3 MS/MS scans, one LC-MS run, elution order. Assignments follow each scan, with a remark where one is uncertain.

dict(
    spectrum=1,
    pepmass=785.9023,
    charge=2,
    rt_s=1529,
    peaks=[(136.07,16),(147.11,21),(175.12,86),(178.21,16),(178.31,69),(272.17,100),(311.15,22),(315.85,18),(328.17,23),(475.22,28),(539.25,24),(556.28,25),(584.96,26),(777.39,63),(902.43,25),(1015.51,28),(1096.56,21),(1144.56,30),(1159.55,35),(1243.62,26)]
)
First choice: NGRVEIIANEQGN(+0.98)R (prob. 80%); or NGRVEIIANEQ(+0.98)GNR (prob. 5%)
Localization is not certain.
Identified fragments, taking the likeliest candidate: y1 at 175.12, b3-NH3 at 311.15, b3 at 328.17, y4 at 475.22, b5-NH3 at 539.25, b5 at 556.28, p-NH3^2 at 777.39, y8 at 902.43, y9 at 1015.51, y10 at 1144.56, y11 at 1243.62

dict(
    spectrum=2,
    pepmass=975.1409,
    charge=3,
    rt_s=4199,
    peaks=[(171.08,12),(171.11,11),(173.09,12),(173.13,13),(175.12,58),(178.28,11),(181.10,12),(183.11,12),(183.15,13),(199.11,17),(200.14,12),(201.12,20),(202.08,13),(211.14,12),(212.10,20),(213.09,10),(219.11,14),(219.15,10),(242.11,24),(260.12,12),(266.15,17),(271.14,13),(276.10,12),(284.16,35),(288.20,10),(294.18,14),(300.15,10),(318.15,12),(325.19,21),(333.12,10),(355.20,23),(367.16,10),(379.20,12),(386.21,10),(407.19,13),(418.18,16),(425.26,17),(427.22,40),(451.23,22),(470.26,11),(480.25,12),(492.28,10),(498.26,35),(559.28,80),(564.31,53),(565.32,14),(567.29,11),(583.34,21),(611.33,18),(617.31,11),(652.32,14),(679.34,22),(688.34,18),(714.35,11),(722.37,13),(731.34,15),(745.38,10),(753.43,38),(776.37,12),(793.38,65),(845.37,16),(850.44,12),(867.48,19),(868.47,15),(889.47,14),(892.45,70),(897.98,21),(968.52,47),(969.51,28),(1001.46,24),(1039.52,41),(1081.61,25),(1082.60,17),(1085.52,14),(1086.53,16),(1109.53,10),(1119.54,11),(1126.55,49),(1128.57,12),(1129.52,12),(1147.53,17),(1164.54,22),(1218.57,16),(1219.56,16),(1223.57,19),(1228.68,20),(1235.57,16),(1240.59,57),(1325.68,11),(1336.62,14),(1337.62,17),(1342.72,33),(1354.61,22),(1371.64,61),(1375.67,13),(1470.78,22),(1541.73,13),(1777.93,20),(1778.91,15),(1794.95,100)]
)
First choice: not identified

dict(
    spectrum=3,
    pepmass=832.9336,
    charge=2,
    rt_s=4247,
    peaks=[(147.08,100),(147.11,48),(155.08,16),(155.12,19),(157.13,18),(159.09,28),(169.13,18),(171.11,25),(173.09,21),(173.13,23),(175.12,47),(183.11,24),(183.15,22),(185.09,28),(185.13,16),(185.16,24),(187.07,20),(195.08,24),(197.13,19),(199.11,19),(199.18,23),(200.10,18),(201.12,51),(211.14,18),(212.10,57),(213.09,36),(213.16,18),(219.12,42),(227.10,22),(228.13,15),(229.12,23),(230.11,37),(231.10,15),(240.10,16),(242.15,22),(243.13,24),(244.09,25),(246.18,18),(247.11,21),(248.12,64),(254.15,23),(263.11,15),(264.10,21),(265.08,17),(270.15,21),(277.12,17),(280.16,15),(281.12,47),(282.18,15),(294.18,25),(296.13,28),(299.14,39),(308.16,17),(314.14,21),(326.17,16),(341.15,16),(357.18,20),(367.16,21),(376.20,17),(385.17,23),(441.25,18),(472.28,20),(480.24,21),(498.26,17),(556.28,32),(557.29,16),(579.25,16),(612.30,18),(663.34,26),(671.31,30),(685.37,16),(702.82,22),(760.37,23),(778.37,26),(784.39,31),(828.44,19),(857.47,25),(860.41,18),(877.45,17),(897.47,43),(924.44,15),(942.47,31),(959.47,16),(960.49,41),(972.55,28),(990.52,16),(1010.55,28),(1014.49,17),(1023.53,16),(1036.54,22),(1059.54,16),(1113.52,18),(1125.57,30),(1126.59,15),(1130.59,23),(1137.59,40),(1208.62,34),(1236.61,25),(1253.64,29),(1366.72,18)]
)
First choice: NPSLQN(+0.98)LLLDDFFK (prob. 98%)
Identified fragments: y1 at 147.11, b2-NH3 at 195.08, b2 at 212.10, b3-H2O at 281.12, y2 at 294.18, b3 at 299.14, internal LQN(+0.98) at 357.18, y3 at 441.25, y4 at 556.28, y5 at 671.31, y6 at 784.39, y7 at 897.47, y8 at 1010.55, y10-NH3 at 1236.61, y10 at 1253.64, y11 at 1366.72

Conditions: Enzyme: trypsin. The instrument in this experiment was Orbitrap Fusion Lumos.